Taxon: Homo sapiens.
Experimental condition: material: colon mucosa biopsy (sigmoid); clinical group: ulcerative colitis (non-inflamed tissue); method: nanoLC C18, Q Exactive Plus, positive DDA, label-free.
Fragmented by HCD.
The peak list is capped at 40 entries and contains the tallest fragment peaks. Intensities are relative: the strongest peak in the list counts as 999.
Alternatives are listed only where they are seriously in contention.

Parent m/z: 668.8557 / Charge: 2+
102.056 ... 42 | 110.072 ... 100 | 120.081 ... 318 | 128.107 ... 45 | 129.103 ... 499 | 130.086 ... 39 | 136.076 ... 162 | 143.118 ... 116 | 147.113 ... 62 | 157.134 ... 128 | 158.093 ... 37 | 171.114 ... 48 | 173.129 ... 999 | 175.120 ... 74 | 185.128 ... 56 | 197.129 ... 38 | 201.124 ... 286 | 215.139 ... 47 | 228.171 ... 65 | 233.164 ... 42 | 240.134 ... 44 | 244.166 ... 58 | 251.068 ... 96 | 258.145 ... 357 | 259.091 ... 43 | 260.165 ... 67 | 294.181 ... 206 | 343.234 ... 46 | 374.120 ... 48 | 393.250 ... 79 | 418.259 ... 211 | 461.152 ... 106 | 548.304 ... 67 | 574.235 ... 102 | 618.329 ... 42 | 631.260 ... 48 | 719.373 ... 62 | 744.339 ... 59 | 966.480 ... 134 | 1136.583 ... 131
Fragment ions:
294.181,y2 +KF
393.250,y3 +V
966.480,y8
1136.583,y10 +GL
201.124,b2 +SL
258.145,b3 +G
240.134,b3-H2O
173.129,a2
143.118,internal-LG-CO
171.114,internal-LG
228.171,internal-VK
259.091,internal-EE
374.120,internal-DEE
461.152,internal-SDEE
102.056,immonium E
120.081,immonium F
Shortlist:
#1 SLGLSDEEIVKF 0.90
Chemical formula: C60H97N13O21
Error: +3.5 ppm
Explained intensity: 58%
Bond coverage: 5 of 11
Species: Homo sapiens
Observed mass: 1335.697 Da
Residues whose order the peaks leave open: S1-L2, S5-I9, K11-F12